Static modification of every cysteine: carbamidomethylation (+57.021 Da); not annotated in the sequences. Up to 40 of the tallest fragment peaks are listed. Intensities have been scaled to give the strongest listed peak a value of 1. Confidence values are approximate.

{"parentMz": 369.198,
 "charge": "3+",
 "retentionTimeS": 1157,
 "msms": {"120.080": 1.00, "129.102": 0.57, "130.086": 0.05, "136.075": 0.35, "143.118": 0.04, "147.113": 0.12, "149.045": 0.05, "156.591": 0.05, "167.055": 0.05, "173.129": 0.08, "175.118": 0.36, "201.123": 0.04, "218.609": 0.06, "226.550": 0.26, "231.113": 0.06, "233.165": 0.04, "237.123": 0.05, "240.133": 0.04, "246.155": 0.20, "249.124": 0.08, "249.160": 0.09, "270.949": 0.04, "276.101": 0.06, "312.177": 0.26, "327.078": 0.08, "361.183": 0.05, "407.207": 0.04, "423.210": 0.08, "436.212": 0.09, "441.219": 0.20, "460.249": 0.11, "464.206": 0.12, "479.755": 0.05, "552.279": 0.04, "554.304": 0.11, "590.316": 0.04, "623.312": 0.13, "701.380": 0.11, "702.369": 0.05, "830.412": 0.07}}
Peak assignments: y1 175.118, y2 312.177, y2^2 156.591, y3 441.219, y4 554.304, y6 830.412, y7^2 479.755, b4 552.279, y3-H2O 423.210, immonium F 120.080
Leading candidate: FKEFIEHR, probability 99%
Modified residues: none
Molecular formula: C52H76N14O13
Bond coverage: 6 of 7

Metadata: Sample details: material: tomb wall material. The digesting enzyme was trypsin. Spectrometer: Orbitrap Exploris 480.